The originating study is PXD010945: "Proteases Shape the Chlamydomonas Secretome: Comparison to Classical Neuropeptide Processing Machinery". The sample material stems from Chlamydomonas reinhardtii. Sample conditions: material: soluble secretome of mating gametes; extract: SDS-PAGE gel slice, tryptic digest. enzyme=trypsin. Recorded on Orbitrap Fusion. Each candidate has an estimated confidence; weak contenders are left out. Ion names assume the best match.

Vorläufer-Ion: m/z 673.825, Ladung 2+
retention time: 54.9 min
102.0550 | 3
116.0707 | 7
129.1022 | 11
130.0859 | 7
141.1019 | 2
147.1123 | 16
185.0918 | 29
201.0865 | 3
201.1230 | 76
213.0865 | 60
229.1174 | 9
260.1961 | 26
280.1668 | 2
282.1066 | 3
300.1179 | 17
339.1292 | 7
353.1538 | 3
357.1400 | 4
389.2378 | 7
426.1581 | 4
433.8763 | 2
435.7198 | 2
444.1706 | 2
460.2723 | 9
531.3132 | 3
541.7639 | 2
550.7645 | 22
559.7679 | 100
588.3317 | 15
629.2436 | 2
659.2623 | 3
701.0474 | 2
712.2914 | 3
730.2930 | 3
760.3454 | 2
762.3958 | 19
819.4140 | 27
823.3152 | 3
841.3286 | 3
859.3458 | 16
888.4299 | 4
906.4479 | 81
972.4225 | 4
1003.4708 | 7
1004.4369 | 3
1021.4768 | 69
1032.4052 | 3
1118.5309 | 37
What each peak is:
| m/z | ion |
|---|---|
| 559.7679 | y12++ |
| 906.4479 | y10 |
| 201.1230 | a2 |
| 1021.4768 | y11 |
| 213.0865 | int PD |
| 1118.5309 | y12 |
| 185.0918 | int PD-CO |
| 819.4140 | y9 |
| 260.1961 | y2 |
| 550.7645 | y12-H2O++ |
| 762.3958 | y8 |
| 300.1179 | int PDS |
| 147.1123 | y1 |
| 588.3317 | y6 |
| 129.1022 | y1-H2O |
| 229.1174 | b2 |
| 460.2723 | y4 |
| 130.0859 | y1-NH3 |
| 1003.4708 | y11-H2O |
| 389.2378 | y3 |
| 357.1400 | int PDSG |
| 102.0550 | immonium E |
| 531.3132 | y5 |
| 282.1066 | int PDS-H2O |
| 201.0865 | int AE |
| 444.1706 | int PDSGS |
Top candidate: DLPDSGSSGAAELK
Probability correct: 99%
Modified residues: none; Theoretical neutral mass: 1345.6361 Da; Backbone bonds with an ion: 11 of 13; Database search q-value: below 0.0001; Precursor neutral mass: 1345.635 Da; Residues the ladder does not order: D1-L2